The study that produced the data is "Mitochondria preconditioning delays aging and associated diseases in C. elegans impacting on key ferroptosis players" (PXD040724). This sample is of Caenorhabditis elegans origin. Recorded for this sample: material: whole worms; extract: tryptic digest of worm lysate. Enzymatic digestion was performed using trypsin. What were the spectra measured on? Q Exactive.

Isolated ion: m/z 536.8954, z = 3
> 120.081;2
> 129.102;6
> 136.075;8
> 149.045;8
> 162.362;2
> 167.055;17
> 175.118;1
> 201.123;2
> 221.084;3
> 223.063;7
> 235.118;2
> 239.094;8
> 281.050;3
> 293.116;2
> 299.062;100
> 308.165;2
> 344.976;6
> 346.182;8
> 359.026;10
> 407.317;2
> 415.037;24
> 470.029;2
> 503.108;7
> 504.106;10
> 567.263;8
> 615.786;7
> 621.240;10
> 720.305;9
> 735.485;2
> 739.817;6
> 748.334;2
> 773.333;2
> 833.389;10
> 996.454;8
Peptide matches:
1. MC(cam)SPHYIVC(cam)DNGR | confident
PTMs: carbamidomethylation on C2 and carbamidomethylation on C9
Formula: C65H101N21O21S3
Explained intensity: 23%
Cleavages seen: 8 of 12
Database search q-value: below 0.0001
Protein match: Chitin-binding type-2 domain-containing protein (C39D10.7, Q18529)
Measured neutral mass: 1607.664 Da
Fragment ions: {"136.08": "imm. Y", "175.12": "y1", "346.18": "y3", "567.26": "y9^2", "615.79": "y10^2", "621.24": "y5", "720.31": "y6", "833.39": "y7", "996.45": "y8"}